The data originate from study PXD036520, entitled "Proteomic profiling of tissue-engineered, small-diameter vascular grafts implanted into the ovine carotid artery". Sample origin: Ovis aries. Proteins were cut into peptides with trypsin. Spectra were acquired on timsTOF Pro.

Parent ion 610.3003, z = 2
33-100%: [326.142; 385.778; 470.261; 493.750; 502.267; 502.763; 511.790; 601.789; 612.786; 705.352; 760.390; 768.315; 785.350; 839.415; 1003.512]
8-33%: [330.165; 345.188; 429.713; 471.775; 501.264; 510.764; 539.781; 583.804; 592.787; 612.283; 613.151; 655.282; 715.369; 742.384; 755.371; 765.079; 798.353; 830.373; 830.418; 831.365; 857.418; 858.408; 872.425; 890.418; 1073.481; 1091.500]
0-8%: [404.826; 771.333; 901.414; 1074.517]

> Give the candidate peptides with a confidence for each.
SELANARDESK
How sure: 99%

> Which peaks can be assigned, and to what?
y6 at 705.352 | y8 +AN at 890.418 | y9 +L at 1003.512 | y9^2+ at 502.267 | b3 +SEL at 330.165 | b7 at 742.384 | b8 +D at 857.418 | b10 +ES at 1073.481 | y8-H2O at 872.425 | y9-NH3^2+ at 493.750 | p-NH3^2+ at 601.789

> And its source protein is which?
FERM domain-containing protein (JEQ12_019915, A0A836CQ71), residues 610 to 620; number of other genes with the same peptide: 1.

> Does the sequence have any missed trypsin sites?
Number missed: 1, directly after R7.

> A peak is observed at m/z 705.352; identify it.
m/z 705.352 is identified as y6, representing the last 6 residues (ARDESK), charge 1+.